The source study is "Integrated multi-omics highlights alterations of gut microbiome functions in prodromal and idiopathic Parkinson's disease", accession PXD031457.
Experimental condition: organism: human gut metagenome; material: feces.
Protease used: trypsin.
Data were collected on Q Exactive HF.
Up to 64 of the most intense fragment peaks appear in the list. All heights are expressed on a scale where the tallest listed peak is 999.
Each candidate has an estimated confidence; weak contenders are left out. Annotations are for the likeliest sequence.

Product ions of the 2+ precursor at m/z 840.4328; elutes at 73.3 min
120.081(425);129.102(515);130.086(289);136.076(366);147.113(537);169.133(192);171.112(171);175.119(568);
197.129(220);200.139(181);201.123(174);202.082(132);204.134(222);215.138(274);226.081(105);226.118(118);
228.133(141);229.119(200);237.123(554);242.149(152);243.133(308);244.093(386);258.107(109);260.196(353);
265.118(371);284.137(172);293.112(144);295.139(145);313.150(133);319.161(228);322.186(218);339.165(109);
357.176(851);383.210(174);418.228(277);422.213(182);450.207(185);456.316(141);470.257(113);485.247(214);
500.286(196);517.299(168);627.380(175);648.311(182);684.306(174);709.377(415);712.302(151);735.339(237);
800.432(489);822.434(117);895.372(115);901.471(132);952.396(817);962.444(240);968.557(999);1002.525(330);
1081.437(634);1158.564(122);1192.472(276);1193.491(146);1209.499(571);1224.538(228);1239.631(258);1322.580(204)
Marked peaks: y1 = 147.113; y2 = 260.196; y4 = 456.316; y7 = 627.380; y10 = 968.557; y14++ = 709.377; b6 = 712.302; b12 = 1224.538; y1-H2O = 129.102; y1-NH3 = 130.086; a6 = 684.306; internal LGG = 228.133; internal PTN-H2O = 295.139; internal PTN = 313.150; internal PTNH = 450.207; Imm-F = 120.081
Leading candidate: FDPTNHPMLGGGPVIK
Chance of being right: 0.90
Mods: none
Share of listed intensity explained: 28%
Cleavages seen: 6 of 15
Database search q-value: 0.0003
Measured neutral mass: 1678.851 Da
Stretches of unproven order: F1-D2, P3-H6, P7-L9, P13-V14